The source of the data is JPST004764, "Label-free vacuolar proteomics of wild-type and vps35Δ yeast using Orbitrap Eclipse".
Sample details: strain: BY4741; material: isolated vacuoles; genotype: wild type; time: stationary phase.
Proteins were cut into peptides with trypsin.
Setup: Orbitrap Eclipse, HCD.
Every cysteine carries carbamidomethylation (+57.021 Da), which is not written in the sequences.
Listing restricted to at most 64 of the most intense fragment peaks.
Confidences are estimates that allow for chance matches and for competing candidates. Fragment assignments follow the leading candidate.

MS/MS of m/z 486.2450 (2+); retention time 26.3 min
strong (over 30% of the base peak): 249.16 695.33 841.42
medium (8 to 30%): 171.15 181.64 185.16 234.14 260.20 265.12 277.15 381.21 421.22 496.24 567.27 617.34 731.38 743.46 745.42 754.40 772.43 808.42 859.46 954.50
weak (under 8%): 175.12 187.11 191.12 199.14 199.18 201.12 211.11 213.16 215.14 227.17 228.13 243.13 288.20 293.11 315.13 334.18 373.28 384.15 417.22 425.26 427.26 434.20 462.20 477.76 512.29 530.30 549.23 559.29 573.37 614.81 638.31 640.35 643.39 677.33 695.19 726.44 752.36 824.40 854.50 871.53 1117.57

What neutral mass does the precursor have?
970.475 Da, where the mass equals 2 times (m/z − 1.00728).

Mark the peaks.
234.14 [y2 +SK] | 381.21 [y3 +F] | 496.24 [y4 +D] | 567.27 [y5 +A] | 638.31 [y6 +A] | 695.33 [y7 +G] | 808.42 [y8 +L] | 277.15 [b2 +YL] | 334.18 [b3 +G] | 249.16 [a2] | 315.13 [internal GAAD]

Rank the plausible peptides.
YLGAADFSK
Estimated probability: 99%

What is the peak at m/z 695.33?
m/z 695.33 corresponds to y7, i.e. the last 7 residues (GAADFSK), charge 1+.

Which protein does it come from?
Medium-chain fatty acid ethyl ester synthase/esterase 2 (EHT1, P38295), residues 76 to 84.

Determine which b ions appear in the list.
b2 and b3.

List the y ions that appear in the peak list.
y2, y3, y4, y5, y6, y7 and y8.